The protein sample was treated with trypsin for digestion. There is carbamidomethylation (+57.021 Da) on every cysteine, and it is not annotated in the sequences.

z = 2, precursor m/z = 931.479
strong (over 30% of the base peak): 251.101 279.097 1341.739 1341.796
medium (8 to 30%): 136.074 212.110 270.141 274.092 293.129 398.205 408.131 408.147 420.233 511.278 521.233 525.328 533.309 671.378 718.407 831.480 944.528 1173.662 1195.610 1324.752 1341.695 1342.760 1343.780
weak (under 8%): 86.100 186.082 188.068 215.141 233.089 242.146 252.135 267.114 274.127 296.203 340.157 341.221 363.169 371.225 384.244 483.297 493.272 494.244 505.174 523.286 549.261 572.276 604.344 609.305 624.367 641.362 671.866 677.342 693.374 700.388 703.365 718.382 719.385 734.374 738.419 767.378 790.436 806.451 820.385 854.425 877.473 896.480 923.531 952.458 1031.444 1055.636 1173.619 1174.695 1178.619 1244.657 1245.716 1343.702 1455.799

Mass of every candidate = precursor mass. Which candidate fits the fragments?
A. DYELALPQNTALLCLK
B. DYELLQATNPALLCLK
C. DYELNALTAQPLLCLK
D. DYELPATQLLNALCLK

The answer is D.

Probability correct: 99%
Peaks accounted for:
136.07,imm(Y)
251.10,a2
252.14,internal PAT-H2O
270.14,internal PAT
279.10,b2
398.21,internal PATQ
408.15,b3
420.23,y3
521.23,b4
533.31,y4
604.34,y5
624.37,internal PATQLL
671.38,y12^2
718.38,y6
831.48,y7
1173.66,y10
1324.75,y12-NH3
1341.74,y12